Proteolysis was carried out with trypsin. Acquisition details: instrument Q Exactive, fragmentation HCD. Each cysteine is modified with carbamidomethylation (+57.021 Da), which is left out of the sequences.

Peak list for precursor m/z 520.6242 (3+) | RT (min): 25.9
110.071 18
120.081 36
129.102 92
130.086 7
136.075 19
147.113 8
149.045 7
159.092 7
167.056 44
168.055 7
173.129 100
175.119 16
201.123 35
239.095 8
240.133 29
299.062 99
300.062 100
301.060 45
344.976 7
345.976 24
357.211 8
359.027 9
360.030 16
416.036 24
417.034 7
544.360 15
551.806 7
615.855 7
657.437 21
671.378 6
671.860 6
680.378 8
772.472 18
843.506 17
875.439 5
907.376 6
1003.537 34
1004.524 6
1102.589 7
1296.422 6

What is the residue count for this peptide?
14 residues.

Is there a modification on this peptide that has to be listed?
No, none to report.

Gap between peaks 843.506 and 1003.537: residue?
The separation is 160.031, consistent with cysteine (C) with carbamidomethylation at residue mass 160.031.

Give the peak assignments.
147.11 y(1) +K; 544.36 y(5); 657.44 y(6) +L; 772.47 y(7) +D; 843.51 y(8) +A; 1003.54 y(9) +C; 1102.59 y(10) +V; 551.81 y(10)^2; 615.86 y(11)^2 +K; 680.38 y(12)^2 +E; 201.12 b(2) +SL; 671.86 b(12)^2; 129.10 y(1)-H2O; 130.09 y(1)-NH3; 671.38 y(12)-H2O^2; 173.13 a(2); 357.21 internal EKV

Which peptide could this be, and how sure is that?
{"SLEKVCADLIRGAK": "99%"}

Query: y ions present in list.
y1, y5, y6, y7, y8, y9, y10, y11 and y12.

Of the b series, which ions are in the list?
b2 and b12.

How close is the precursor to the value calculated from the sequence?
The theoretical value, m/z 520.6240, yields a relative error of +0.4 ppm.